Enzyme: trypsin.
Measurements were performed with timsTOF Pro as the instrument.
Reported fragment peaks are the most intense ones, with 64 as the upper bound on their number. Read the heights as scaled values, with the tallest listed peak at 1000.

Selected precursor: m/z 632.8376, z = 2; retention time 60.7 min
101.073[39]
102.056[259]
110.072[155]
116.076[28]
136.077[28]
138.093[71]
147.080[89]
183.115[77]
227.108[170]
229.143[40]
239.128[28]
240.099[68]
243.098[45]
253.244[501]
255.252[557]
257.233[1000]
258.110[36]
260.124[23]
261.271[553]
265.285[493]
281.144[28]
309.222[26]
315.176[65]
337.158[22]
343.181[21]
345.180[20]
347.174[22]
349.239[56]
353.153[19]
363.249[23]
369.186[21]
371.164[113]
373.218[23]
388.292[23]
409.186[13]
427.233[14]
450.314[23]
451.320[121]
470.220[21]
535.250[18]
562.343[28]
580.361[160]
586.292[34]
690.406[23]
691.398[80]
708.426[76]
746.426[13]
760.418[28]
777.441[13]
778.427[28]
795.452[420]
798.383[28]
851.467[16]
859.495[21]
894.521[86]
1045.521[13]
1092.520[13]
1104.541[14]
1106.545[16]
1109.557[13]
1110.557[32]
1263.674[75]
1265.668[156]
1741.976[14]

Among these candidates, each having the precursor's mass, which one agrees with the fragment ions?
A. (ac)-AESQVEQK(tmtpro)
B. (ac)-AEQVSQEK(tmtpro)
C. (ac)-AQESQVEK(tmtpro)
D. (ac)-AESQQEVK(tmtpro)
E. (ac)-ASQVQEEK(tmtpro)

Chosen: B ((ac)-AEQVSQEK(tmtpro)). Matches among the b and y ions: 3 for A, 7 for B, 3 for C, 2 for D and 2 for E.

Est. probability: 0.99
Assignments: 102.056 immonium E, 243.098 b2, 451.320 y1, 470.220 b4, 580.361 y2, 690.406 y3-H2O, 691.398 y3-NH3, 708.426 y3, 777.441 y4-H2O, 778.427 y4-NH3, 795.452 y4, 894.521 y5